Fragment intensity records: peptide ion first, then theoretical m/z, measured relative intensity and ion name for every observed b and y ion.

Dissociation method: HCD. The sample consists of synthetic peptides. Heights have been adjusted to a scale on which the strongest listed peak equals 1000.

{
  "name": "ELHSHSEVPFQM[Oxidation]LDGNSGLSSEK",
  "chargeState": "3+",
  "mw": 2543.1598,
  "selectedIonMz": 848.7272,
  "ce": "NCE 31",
  "mz_values": [147.113, 276.155, 363.187, 450.219, 460.217, 508.743, 563.304, 582.278, 620.325, 646.307, 691.316, 691.317, 707.357, 719.825, 776.367, 813.377, 820.358, 821.400, 833.880, 878.421, 919.412, 919.427, 993.448, 1016.480, 1106.532, 1163.548, 1253.568, 1291.607, 1381.626],
  "intensity_values": [125, 64, 247, 468, 212, 539, 111, 212, 246, 673, 132, 132, 281, 406, 91, 272, 68, 173, 73, 830, 980, 980, 1000, 183, 467, 306, 249, 140, 56],
  "ann": ["y1", "y2", "y3", "y4", "b8^2+", "b9^2+", "y5", "b10^2+", "y6", "b11^2+", "b6", "y13^2+", "y7", "b12^2+", "b13^2+", "y15^2+", "b7", "y8", "b14^2+", "y9", "b16^2+", "b8", "y10", "b9", "y11", "b10", "y12", "b11", "y13"]
}

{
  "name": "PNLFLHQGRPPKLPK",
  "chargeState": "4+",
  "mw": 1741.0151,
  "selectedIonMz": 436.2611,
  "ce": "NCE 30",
  "mz_values": [147.113, 212.103, 244.166, 325.187, 357.250, 361.703, 386.568, 424.263, 446.790, 472.255, 473.286, 500.293, 510.819, 510.980, 532.293, 548.995, 579.349, 635.891, 693.394, 709.425],
  "intensity_values": [873, 393, 1000, 308, 120, 116, 174, 192, 115, 292, 229, 127, 313, 394, 177, 198, 526, 313, 188, 418],
  "ann": ["y1", "b2", "y2", "b3", "y3", "b6^2+", "y10^3+", "y11^3+", "y8^2+", "b4", "y12^3+", "b13^3+", "y9^2+", "y13^3+", "b9^2+", "y14^3+", "y10^2+", "y11^2+", "b12^2+", "y12^2+"]
}

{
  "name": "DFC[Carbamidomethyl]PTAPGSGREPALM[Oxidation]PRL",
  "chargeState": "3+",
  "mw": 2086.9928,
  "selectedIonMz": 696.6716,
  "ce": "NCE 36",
  "mz_values": [132.102, 263.103, 288.203, 385.256, 407.236, 423.133, 650.346, 698.872, 734.390, 784.914, 813.465, 833.441, 913.456],
  "intensity_values": [138, 243, 30, 47, 17, 220, 51, 699, 182, 218, 36, 1000, 106],
  "ann": ["y1", "b2", "y2", "y3", "y7^2+", "b3", "y12^2+", "y13^2+", "y14^2+", "y15^2+", "y7", "y16^2+", "y17^2+"]
}

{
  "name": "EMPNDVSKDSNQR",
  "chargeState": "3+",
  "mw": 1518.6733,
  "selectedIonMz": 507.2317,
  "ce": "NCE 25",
  "mz_values": [175.119, 261.090, 303.178, 374.191, 417.220, 417.707, 467.241, 504.252, 524.755, 581.776, 619.279, 630.302, 695.823, 747.374, 834.406, 933.475, 1048.502],
  "intensity_values": [4, 34, 3, 14, 9, 54, 43, 24, 53, 111, 29, 1000, 13, 9, 22, 8, 7],
  "ann": ["y1", "b2", "y2", "y6^2+", "y3", "y7^2+", "y8^2+", "y4", "y9^2+", "y10^2+", "y5", "y11^2+", "y12^2+", "y6", "y7", "y8", "y9"]
}

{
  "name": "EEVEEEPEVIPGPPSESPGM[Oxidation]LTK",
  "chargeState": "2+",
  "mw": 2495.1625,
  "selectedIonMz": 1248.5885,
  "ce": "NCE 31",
  "mz_values": [248.160, 259.092, 358.161, 361.245, 487.203, 616.246, 657.324, 662.354, 713.866, 745.289, 749.386, 842.341, 876.448, 878.429, 971.384, 1062.514, 1070.452, 1159.566, 1183.536, 1313.641, 1426.725, 1751.888],
  "intensity_values": [14, 191, 121, 12, 127, 118, 28, 167, 18, 162, 84, 19, 31, 17, 51, 37, 101, 128, 71, 1000, 141, 72],
  "ann": ["y2", "b2", "b3", "y3", "b4", "b5", "y13^2+", "y6", "y14^2+", "b6", "y7", "b7", "y17^2+", "y8", "b8", "y10", "b9", "y11", "b10", "y13", "y14", "y17"]
}

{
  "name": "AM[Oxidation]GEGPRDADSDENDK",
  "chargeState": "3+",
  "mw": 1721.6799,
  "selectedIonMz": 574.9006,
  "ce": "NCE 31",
  "mz_values": [147.113, 219.080, 262.140, 276.101, 376.183, 405.144, 415.677, 505.225, 508.709, 609.738, 620.252, 631.268, 659.779, 707.284, 724.300, 752.811, 822.311, 826.329, 893.348, 1008.375],
  "intensity_values": [43, 71, 41, 16, 37, 4, 3, 56, 3, 3, 26, 36, 241, 77, 66, 1000, 28, 77, 16, 6],
  "ann": ["y1", "b2", "y2", "b3", "y3", "b4", "b8^2+", "y4", "b10^2+", "b12^2+", "y5", "y11^2+", "y12^2+", "y6", "y13^2+", "y14^2+", "y7", "y15^2+", "y8", "y9"]
}

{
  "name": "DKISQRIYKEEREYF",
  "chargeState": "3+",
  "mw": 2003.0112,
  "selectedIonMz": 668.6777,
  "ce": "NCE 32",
  "mz_values": [166.086, 244.129, 329.150, 357.213, 364.706, 421.248, 444.245, 500.740, 502.780, 566.827, 572.304, 582.272, 614.293, 631.349, 695.870, 716.865, 743.336, 773.920, 780.894, 824.410, 838.442, 841.489, 880.952, 919.973, 1000.473, 1004.552, 1163.537, 1276.621],
  "intensity_values": [55, 231, 13, 129, 23, 13, 12, 15, 9, 25, 4, 10, 37, 18, 6, 48, 79, 5, 75, 989, 12, 10, 1000, 18, 51, 12, 28, 9],
  "ann": ["y1", "b2", "y2", "b3", "b6^2+", "b7^2+", "b4", "y7^2+", "b8^2+", "b9^2+", "b5", "y8^2+", "y4", "b10^2+", "b11^2+", "y10^2+", "y5", "b12^2+", "y11^2+", "y12^2+", "b13^2+", "b7", "y13^2+", "b14^2+", "y7", "b8", "y8", "y9"]
}

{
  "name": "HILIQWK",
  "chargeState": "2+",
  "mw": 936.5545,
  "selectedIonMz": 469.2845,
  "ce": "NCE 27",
  "mz_values": [147.113, 251.150, 303.192, 333.192, 364.234, 461.251, 477.318, 574.335, 605.377, 687.419, 791.456, 800.503],
  "intensity_values": [148, 653, 16, 291, 119, 120, 130, 132, 282, 1000, 87, 410],
  "ann": ["y1", "b2", "b5^2+", "y2", "b3", "y3", "b4", "y4", "b5", "y5", "b6", "y6"]
}

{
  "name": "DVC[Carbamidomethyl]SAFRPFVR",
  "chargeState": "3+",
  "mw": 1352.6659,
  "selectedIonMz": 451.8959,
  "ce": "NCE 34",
  "mz_values": [175.119, 215.103, 259.658, 274.187, 337.708, 375.133, 411.243, 421.256, 446.761, 490.277, 518.309, 570.293, 619.827, 674.410],
  "intensity_values": [282, 69, 8, 10, 22, 7, 62, 5, 94, 333, 107, 1000, 12, 265],
  "ann": ["y1", "b2", "y4^2+", "y2", "y5^2+", "b3", "y6^2+", "y3", "y7^2+", "y8^2+", "y4", "y9^2+", "y10^2+", "y5"]
}

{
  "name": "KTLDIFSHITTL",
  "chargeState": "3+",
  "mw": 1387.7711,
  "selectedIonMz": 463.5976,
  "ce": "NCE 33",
  "mz_values": [132.102, 230.150, 233.150, 343.234, 458.261, 471.756, 528.298, 571.345, 578.822, 580.322, 629.346, 671.372, 805.445, 942.504, 1055.588],
  "intensity_values": [1000, 38, 65, 16, 162, 203, 51, 65, 53, 6, 24, 7, 49, 61, 6],
  "ann": ["y1", "b2", "y2", "b3", "b4", "b8^2+", "b9^2+", "b5", "b10^2+", "y10^2+", "b11^2+", "y6", "b7", "b8", "b9"]
}

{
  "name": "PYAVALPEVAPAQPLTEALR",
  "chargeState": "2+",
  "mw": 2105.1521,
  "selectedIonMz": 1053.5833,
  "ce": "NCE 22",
  "mz_values": [175.119, 261.123, 288.203, 332.160, 359.240, 431.229, 488.283, 502.266, 589.330, 615.350, 712.403, 746.412, 799.467, 802.954, 838.473, 841.445, 888.007, 923.525, 927.526, 940.514, 998.563, 1011.551, 1095.616, 1166.653, 1179.641, 1265.721, 1307.699, 1394.764, 1491.817, 1604.901, 1675.938, 1775.006],
  "intensity_values": [21, 25, 7, 103, 13, 142, 13, 310, 9, 1000, 19, 38, 62, 27, 5, 25, 6, 7, 8, 95, 3, 154, 206, 123, 3, 22, 18, 13, 506, 36, 30, 4],
  "ann": ["y1", "b2", "y2", "b3", "y3", "b4", "y4", "b5", "y5", "b6", "b7", "y14^2+", "y7", "y15^2+", "y16^2+", "b8", "y17^2+", "y18^2+", "y8", "b9", "y9", "b10", "y10", "y11", "b12", "y12", "b13", "y13", "y14", "y15", "y16", "y17"]
}

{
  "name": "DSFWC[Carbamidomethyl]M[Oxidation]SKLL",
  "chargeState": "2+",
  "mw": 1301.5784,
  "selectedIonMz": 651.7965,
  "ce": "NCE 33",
  "mz_values": [132.102, 203.066, 245.186, 350.135, 373.281, 384.193, 460.313, 477.233, 529.707, 536.214, 550.767, 607.348, 696.245, 767.379, 843.280, 930.312, 953.458, 1058.407, 1100.527, 1171.491],
  "intensity_values": [734, 607, 1000, 378, 331, 54, 316, 318, 36, 261, 102, 416, 135, 983, 88, 93, 511, 69, 80, 78],
  "ann": ["y1", "b2", "y2", "b3", "y3", "y6^2+", "y4", "y7^2+", "b8^2+", "b4", "y8^2+", "y5", "b5", "y6", "b6", "b7", "y7", "b8", "y8", "b9"]
}